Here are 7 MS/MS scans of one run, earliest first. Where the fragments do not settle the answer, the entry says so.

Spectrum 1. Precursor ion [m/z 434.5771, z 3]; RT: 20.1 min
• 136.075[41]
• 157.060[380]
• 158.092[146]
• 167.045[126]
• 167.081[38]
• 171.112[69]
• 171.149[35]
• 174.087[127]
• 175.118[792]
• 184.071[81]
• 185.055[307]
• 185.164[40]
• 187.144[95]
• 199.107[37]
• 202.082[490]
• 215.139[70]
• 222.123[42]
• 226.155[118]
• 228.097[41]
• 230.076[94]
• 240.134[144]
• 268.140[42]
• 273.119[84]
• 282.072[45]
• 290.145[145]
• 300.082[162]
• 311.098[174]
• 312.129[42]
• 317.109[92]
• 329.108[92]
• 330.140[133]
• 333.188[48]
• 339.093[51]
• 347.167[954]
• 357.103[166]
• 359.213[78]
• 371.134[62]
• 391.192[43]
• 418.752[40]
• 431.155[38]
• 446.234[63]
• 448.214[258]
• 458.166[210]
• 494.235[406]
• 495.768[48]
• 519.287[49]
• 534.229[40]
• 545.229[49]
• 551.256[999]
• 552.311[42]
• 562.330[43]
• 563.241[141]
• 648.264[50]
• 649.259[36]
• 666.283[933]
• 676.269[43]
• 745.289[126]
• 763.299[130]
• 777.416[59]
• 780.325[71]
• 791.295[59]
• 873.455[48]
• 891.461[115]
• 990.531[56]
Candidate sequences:
- PTLVNSQTKGTR (0.98)
Residues the ladder does not order: P1-T2, S6-Q7, T8-K9, G10-T11
Fragment matches: y1-NH3 = 158.092, a2 = 171.112, y1 = 175.118, b2 = 199.107, y3 = 333.188, y8(2+) = 446.234, y9(2+) = 495.768, y10(2+) = 552.311, y5 = 562.330, y7 = 777.416, y8-H2O = 873.455, y8 = 891.461, y9 = 990.531

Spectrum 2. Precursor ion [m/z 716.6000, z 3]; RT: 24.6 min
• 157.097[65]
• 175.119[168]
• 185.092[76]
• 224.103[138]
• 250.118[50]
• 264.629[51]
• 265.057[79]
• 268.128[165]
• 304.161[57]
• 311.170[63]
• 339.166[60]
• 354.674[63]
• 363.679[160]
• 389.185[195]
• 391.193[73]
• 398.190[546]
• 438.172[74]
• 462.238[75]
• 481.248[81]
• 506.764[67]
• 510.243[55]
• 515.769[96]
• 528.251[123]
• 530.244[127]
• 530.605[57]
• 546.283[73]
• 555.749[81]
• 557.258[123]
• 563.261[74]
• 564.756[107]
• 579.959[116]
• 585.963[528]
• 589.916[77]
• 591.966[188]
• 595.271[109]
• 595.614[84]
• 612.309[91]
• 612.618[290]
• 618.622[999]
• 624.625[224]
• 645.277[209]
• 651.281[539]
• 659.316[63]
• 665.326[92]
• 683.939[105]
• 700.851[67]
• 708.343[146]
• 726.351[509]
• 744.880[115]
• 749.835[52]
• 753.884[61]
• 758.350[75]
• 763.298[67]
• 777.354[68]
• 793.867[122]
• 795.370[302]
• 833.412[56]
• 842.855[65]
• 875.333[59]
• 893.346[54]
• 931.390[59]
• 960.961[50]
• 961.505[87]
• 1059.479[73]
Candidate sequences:
- S[Phospho]PTAS[Phospho]EKS[Phospho]VKS[Phospho]PTHSER (0.60)
- SPT[Phospho]AS[Phospho]EKS[Phospho]VKS[Phospho]PTHSER (0.35)
Positional isomers that this scan does not fully resolve.
From protein: Neurofilament protein (NF220, Q25388)
Fragment matches, taking the likeliest candidate: y1 = 175.119, y4(2+) = 264.629, b2 = 265.057, b3-H3PO4 = 268.128, y2 = 304.161, b4-H3PO4 = 339.166, y6-H2O(2+) = 354.674, y6(2+) = 363.679, y3 = 391.193, y7-H3PO4(2+) = 398.190, y7-H2O(2+) = 438.172, y8-H3PO4(2+) = 462.238, y4-H2O = 510.243, y4 = 528.251, y10-H3PO4(2+) = 595.271, y11-H3PO4(2+) = 659.316, prec-H3PO4(3+) = 683.939, y6-H2O = 708.343, y6 = 726.351, b7-H3PO4 = 763.298, y7-H3PO4 = 795.370, y14-H3PO4(2+) = 842.855, y7-H2O = 875.333, y7 = 893.346

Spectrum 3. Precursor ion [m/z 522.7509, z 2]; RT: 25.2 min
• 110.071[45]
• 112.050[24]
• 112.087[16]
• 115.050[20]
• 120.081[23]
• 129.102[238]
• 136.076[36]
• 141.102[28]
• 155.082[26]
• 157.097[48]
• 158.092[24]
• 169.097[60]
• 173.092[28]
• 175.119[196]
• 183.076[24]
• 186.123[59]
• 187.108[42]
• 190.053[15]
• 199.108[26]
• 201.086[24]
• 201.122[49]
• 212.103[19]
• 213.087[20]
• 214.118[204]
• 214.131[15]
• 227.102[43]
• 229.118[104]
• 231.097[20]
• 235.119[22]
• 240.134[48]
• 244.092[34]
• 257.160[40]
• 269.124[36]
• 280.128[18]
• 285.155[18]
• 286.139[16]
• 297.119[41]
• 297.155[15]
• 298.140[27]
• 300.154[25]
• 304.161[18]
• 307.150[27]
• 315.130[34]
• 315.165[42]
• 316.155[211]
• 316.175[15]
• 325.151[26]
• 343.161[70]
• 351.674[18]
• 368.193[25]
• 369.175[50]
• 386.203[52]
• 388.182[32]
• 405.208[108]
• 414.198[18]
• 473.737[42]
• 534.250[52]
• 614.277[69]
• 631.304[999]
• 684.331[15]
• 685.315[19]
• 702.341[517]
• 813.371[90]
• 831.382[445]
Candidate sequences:
- NEAVPETER (0.99)
From protein: Neurabin-1 (PPP1R9A, Q9ULJ8); Residues the ladder does not order: N1-E2
Fragment matches: imm R-NH3 = 112.087, y1-NH3 = 158.092, y1 = 175.119, b2 = 244.092, b3-H2O = 297.119, int EAV = 300.154, y2 = 304.161, y5-H2O(2+) = 307.150, b3 = 315.130, y5(2+) = 316.155, a4 = 386.203, y3-NH3 = 388.182, y3 = 405.208, b4 = 414.198, y4 = 534.250, y5-NH3 = 614.277, y5 = 631.304

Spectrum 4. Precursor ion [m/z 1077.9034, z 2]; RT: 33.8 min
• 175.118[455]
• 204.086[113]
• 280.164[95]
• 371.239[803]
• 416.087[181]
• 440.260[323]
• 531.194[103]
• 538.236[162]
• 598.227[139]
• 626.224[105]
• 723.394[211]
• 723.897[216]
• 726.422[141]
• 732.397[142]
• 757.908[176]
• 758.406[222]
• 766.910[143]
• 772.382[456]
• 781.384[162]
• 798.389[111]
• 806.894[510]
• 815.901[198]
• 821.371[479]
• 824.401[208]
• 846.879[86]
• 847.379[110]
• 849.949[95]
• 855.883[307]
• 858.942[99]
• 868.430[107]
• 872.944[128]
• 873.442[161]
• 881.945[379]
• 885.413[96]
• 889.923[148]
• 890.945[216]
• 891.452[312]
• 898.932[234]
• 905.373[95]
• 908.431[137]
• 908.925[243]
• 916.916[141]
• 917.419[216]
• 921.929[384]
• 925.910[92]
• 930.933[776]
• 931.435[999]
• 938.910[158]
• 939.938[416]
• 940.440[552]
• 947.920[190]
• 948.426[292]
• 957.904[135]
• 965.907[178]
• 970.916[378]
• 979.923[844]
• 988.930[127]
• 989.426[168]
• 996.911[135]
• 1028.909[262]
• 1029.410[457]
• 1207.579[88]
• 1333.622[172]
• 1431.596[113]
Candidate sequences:
- M[Oxidation]TS[Phospho]PIGS[Phospho]GS[Phospho]EKSAKS[Phospho]PVR (0.55)
- M[Oxidation]T[Phospho]SPIGS[Phospho]GS[Phospho]EKSAKS[Phospho]PVR (0.30)
Positional isomers that this scan does not fully resolve.
From protein: Neurofilament protein (NF220, Q25388)
Fragment matches, taking the likeliest candidate: y1 = 175.118, y3 = 371.239, b3 = 416.087, y4-H3PO4 = 440.260, y4 = 538.236, a5 = 598.227, b5 = 626.224, y7-H3PO4 = 726.422, y15-H3PO4(2+) = 821.371, y7 = 824.401, prec-H3PO4(2+) = 1028.909, prec-H3PO4(2+) isotope = 1029.410, y11-H3PO4 = 1207.579, y13-H3PO4 = 1431.596

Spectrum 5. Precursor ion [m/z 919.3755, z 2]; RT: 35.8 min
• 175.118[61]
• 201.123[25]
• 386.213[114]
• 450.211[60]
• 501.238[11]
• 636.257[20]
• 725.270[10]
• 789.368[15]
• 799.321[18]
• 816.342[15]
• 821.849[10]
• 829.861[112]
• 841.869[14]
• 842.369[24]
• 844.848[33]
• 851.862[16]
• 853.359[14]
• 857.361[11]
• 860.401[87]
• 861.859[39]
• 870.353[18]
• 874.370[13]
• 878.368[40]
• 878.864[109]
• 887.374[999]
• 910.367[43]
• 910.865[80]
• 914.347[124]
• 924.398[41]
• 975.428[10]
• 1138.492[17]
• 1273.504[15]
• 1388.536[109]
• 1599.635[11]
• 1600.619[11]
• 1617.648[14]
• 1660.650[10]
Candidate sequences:
- DIQQEYDAKC[Carbamidomethyl]DQM[Oxidation]R with a sodium ion in place of a proton (+21.982 Da); the site is not settled (0.90)
Fragment matches: y1 = 175.118, a2 = 201.123, y3-CH4SO = 386.213, y3 = 450.211, y4-CH4SO = 501.238, b5 = 636.257, y5 = 725.270, y6-CH4SO = 789.368, b6 = 799.321, y13-CH4SO(2+) = 829.861, y6 = 853.359, y7-CH4SO = 860.401, y13(2+) = 861.859, prec-CH4SO(2+) = 887.374, prec-H2O(2+) = 910.367, prec-NH3(2+) = 910.865, b7 = 914.347, y7 = 924.398, y8-CH4SO = 975.428, y9-CH4SO = 1138.492, b10 = 1273.504, b11 = 1388.536, b13-CH4SO = 1599.635

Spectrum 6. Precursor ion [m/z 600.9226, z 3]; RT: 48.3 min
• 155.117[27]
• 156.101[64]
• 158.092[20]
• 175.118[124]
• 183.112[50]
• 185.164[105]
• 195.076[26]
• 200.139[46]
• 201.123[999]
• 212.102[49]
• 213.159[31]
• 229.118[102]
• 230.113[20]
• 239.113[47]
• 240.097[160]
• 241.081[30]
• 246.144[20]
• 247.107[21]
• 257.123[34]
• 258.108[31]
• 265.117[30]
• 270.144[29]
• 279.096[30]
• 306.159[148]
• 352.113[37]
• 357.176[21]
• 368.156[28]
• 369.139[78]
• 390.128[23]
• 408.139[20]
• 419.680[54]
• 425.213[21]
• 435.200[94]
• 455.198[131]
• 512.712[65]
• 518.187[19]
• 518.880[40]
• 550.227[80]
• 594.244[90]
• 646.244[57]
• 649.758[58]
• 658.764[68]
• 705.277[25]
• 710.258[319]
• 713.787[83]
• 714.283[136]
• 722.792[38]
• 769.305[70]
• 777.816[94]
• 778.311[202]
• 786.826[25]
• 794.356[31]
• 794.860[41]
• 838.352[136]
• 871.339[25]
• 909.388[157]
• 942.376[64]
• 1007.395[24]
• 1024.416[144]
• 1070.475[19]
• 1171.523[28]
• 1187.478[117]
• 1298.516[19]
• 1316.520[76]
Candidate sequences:
- DIQQEYDAKC[Carbamidomethyl]DQ[Deamidated]MR (0.99)
Residues the ladder does not order: D1-I2
Fragment matches: y1-NH3 = 158.092, y1 = 175.118, int AK = 200.139, a2 = 201.123, b2 = 229.118, int QE-CO = 230.113, int QE-H2O = 240.097, int QQ = 257.123, int QE = 258.108, int YD = 279.096, y2 = 306.159, b3 = 357.176, int EYD-H2O = 390.128, int EYD = 408.139, y6(2+) = 419.680, y3 = 435.200, y7(2+) = 455.198, y8(2+) = 512.712, y4 = 550.227, y9(2+) = 594.244, y10-H2O(2+) = 649.758, y10(2+) = 658.764, y5 = 710.258, y11-H2O(2+) = 713.787, y11-NH3(2+) = 714.283, y11(2+) = 722.792, y12-H2O(2+) = 777.816, y12-NH3(2+) = 778.311, y12(2+) = 786.826, y6 = 838.352, y7 = 909.388, y8-NH3 = 1007.395, y8 = 1024.416, y9 = 1187.478, y10-H2O = 1298.516, y10 = 1316.520

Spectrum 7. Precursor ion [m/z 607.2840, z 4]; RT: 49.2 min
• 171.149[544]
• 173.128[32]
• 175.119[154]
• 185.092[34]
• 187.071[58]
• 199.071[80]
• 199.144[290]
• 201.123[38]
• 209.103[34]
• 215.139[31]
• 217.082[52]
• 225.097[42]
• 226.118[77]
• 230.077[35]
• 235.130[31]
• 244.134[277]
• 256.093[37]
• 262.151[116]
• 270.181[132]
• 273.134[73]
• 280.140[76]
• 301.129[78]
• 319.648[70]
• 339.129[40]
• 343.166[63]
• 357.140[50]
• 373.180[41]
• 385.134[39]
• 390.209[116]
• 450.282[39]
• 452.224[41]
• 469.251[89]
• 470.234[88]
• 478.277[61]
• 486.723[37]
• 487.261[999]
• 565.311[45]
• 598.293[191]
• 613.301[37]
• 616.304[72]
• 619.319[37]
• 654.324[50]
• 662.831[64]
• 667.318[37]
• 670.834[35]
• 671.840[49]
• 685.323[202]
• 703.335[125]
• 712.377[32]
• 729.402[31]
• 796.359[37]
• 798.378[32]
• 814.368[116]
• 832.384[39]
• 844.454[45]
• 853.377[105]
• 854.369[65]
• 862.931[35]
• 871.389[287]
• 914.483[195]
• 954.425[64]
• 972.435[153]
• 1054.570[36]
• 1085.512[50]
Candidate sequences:
- VAAHSFKVDNSSLTGES[Phospho]EPQSR (0.60)
- VAAHSFKVDNSSLT[Phospho]GESEPQSR (0.25)
Positional isomers that this scan does not fully resolve.
From protein: Sodium/potassium-transporting ATPase subunit alpha (A4LAB2)
Fragment matches, taking the likeliest candidate: int SL-CO = 173.128, y1 = 175.119, int GE = 187.071, int SL = 201.123, int AH = 209.103, int LT = 215.139, int HS = 225.097, int PQ = 226.118, int DN = 230.077, y4-H2O(2+) = 235.130, y4(2+) = 244.134, y2 = 262.151, int AAH = 280.140, y6-H3PO4(2+) = 343.166, y3-NH3 = 373.180, y3 = 390.209, y4-H2O = 469.251, y4-NH3 = 470.234, y9-H3PO4(2+) = 486.723, y4 = 487.261, y5-H2O = 598.293, y5 = 616.304, y6-H3PO4 = 685.323, y7-H3PO4 = 814.368, y8-H3PO4 = 871.389, y9-H3PO4 = 972.435, y10-H3PO4 = 1085.512

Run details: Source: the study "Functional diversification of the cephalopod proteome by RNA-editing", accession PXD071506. The study covers Homo sapiens and Doryteuthis pealeii. Protease for the digest: trypsin. Spectra were acquired by HCD fragmentation; the instrument was Orbitrap Exploris 480.